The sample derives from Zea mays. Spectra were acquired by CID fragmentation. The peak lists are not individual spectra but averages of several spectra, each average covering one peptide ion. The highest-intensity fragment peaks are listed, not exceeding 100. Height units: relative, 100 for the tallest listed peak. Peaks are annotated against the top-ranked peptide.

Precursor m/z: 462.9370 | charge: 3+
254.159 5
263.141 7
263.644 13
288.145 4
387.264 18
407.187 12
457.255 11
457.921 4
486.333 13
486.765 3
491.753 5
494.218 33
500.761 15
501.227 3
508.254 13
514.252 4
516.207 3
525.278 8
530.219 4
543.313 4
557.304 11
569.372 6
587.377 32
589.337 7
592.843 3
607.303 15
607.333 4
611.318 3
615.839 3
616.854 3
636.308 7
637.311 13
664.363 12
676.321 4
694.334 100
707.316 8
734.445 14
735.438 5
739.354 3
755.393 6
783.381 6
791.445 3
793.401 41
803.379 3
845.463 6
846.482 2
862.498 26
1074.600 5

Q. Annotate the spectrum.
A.
mz,ion
387.264,y3
486.333,y4
587.377,y5
734.445,y6
862.498,y7
615.839,y10^2
525.278,b4
263.141,b4^2
500.761,b8^2
557.304,b9^2
569.372,y5-H2O
845.463,y7-NH3
607.333,y10-NH3^2
508.254,b4-NH3
636.308,b5-NH3
783.381,b6-NH3
491.753,b8-H2O^2
457.255,p-NH3^3
735.438,y6 iso1

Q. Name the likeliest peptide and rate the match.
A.
1) RRPDQFTVLVR | 99%

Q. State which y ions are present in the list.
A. y3, y4, y5, y6, y7 and y10.